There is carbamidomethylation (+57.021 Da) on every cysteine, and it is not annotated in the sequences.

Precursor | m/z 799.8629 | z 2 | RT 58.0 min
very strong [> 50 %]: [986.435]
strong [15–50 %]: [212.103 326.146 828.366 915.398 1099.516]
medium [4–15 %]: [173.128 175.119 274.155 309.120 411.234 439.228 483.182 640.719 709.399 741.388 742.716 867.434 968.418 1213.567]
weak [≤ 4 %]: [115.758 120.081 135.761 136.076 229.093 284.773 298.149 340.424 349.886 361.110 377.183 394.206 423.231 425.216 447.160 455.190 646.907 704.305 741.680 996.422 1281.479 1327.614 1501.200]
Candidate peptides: {"SSPNNIASSGTCTFR": 0.99}
Molecular formula: C64H103N21O25S; Monoisotopic mass: 1597.7155 Da; Error: -2.6 ppm; Bonds covered: 8 of 14; Neutral mass: 1597.711 Da; Peptide ends: one end was not made by the enzyme; Order not shown by the fragments: S1-P3, S9-C12, T13-F14
Marked peaks: 175.119 y1 | 423.231 y3 | 828.366 y7 | 915.398 y8 | 986.435 y9 | 1099.516 y10 | 1213.567 y11 | 1327.614 y12 | 968.418 y9-H2O | 483.182 b5-NH3 | 212.103 int(PN) | 229.093 int(NN) | 326.146 int(PNN) | 439.228 int(PNNI) | 120.081 imm(F)

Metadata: The analysed material came from Cercospora armoraciae. Conditions of this sample: material: hyphal exudate droplets; medium: potato dextrose agar; time: 20 days growth. The digestion used trypsin. The data come from Orbitrap Fusion Lumos.